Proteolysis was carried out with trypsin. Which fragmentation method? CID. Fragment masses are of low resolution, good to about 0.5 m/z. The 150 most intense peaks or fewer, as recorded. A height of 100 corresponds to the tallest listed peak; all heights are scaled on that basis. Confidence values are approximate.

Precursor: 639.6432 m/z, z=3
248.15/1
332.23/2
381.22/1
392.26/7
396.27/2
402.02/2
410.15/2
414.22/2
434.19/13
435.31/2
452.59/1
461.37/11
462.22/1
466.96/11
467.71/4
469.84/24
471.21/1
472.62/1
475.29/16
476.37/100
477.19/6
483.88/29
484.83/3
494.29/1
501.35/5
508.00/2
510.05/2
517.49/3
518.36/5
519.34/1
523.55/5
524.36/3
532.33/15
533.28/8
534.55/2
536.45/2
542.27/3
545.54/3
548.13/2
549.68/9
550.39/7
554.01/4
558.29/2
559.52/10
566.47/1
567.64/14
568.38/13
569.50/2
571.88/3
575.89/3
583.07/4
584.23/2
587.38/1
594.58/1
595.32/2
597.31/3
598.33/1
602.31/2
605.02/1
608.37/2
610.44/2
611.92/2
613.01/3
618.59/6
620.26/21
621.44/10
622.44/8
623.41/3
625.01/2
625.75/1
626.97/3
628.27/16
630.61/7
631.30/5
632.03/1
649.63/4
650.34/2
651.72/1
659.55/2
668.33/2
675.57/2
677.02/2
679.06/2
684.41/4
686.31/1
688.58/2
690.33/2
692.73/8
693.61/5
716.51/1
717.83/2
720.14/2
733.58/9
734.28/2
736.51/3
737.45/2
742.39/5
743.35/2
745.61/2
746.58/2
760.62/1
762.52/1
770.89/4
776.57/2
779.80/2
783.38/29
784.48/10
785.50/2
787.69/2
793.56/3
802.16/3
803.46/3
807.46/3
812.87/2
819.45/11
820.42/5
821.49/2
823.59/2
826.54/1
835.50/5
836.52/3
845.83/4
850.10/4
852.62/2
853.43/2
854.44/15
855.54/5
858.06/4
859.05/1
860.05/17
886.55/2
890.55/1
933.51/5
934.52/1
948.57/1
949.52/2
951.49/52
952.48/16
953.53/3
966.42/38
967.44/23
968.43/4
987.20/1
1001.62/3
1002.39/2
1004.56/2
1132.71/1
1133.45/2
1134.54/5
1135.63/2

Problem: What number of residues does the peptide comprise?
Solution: Its length is 16 residues.

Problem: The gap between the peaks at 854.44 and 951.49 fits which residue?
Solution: Spacing 97.05 -> proline (P), residue mass 97.05.

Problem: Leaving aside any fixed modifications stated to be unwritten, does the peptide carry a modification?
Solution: No modifications to list.

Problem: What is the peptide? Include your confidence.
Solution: YIHQYNFPAYSVGETK
Est. probability: 99%
Not ruled out: none close

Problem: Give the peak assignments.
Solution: 434.19 y4, 533.28 y5, 620.26 y6, 783.38 y7, 854.44 y8, 951.49 y9, 476.37 y9²⁺, 549.68 y10²⁺, 542.27 b4, 819.45 b6, 966.42 b7, 483.88 b7²⁺, 532.33 b8²⁺, 1134.54 b9, 567.64 b9²⁺, 692.73 b11²⁺, 742.39 b12²⁺, 770.89 b13²⁺, 835.50 b14²⁺, 733.58 b12-H2O²⁺, 435.31 y4+i, 621.44 y6+i, 784.48 y7+i, 820.42 b6+i, 855.54 y8+i, 952.48 y9+i, 967.44 b7+i, 1135.63 b9+i

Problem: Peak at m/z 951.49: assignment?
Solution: The ion y9 gives the peak at m/z 951.49; it corresponds to the last 9 residues (PAYSVGETK), charge 1+.

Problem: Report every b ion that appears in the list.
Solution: b4, b6, b7, b8, b9, b11, b12, b13 and b14.

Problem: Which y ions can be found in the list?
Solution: y4, y5, y6, y7, y8, y9 and y10.

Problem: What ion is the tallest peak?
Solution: The ion at m/z 476.37 is y9²⁺, corresponding to the last 9 residues (PAYSVGETK), charge 2+.